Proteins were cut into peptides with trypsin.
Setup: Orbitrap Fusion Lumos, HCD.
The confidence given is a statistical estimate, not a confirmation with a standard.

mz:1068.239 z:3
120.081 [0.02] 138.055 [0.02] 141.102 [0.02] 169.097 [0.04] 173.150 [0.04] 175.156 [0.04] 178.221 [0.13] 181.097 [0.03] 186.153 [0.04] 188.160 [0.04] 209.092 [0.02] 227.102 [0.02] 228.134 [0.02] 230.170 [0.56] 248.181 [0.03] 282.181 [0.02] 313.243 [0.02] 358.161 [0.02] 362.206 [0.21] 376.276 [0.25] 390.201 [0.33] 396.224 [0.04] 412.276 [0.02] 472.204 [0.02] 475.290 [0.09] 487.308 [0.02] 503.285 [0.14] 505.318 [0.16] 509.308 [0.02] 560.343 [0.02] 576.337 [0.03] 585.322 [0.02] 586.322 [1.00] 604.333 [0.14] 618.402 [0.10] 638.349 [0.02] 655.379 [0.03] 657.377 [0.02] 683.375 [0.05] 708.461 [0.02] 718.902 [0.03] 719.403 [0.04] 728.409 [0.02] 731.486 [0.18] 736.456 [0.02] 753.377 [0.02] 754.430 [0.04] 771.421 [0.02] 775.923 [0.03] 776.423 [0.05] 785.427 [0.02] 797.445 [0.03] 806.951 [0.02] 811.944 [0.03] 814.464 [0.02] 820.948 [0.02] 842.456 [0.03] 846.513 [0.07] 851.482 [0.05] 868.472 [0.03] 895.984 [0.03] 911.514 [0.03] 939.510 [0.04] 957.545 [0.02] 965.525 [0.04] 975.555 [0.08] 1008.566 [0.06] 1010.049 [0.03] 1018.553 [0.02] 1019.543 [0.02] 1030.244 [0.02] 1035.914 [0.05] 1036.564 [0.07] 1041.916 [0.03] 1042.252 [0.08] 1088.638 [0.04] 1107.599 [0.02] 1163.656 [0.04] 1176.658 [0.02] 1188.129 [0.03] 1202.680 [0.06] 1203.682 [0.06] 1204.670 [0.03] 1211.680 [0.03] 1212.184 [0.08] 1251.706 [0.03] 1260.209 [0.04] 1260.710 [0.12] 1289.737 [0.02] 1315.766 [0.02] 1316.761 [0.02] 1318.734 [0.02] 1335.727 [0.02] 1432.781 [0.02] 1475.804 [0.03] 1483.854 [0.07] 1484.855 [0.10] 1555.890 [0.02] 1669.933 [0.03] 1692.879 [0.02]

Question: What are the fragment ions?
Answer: 376.276 (y1 +K(+229.16)), 505.318 (y2 +E), 618.402 (y3 +I), 731.486 (y4 +L), 846.513 (y5 +D), 975.555 (y6 +E), 1088.638 (y7 +I), 1202.680 (y8 +N), 1315.766 (y9 +L), 1483.854 (y11 +PA), 1211.680 (y18^2), 1260.209 (y19^2 +P), 390.201 (b1 +(+229.16)-C(+57.02)), 503.285 (b2 +L), 487.308 (y2-18), 957.545 (y6-18), 1251.706 (y19-17^2), 586.322 (b3-98), 683.375 (b4-98), 718.902 (b9-98^2), 775.923 (b10-98^2), 362.206 (a1), 475.290 (a2), 141.102 (AP-28 internal), 169.097 (AP internal), 228.134 (LN internal), 282.181 (PAL internal), 358.161 (IED internal), 396.224 (PALN internal), 472.204 (NIED internal), 509.308 (PALNI internal), 638.349 (PALNIE internal), 657.377 (PSK(+229.16)D internal), 736.456 (PPPSK(+229.16) internal), 754.430 (PPSK(+229.16)D internal), 771.421 (PSK(+229.16)DN internal), 842.456 (PSK(+229.16)DNA internal), 851.482 (PPPSK(+229.16)D internal), 868.472 (PPSK(+229.16)DN internal), 230.170 (intact tag), 719.403 (b9-98^2+i), 776.423 (b10-98^2+i), 1203.682 (y8+i), 1316.761 (y9+i), 1484.855 (y11+i)

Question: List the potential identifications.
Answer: (+229.16)-C(+57.02)LT(+79.97)PPPSK(+229.16)DNAPALNIEDLIEK(+229.16)
How sure: probable, 85%
Runners-up: (+229.16)-C(+57.02)LTPPPS(+79.97)K(+229.16)DNAPALNIEDLIEK(+229.16) - unlikely, 15%
Same sequence; the site is what is uncertain.

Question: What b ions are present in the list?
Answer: b1 and b2.

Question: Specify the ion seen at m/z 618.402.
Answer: m/z 618.402 is y3: the last 3 residues (IEK), charge 1+.

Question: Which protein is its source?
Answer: Protein CIP2A (Cip2a, Q8BWY9), residues 584 to 605.

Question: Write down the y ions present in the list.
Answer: y1, y2, y3, y4, y5, y6, y7, y8, y9, y11, y18 and y19.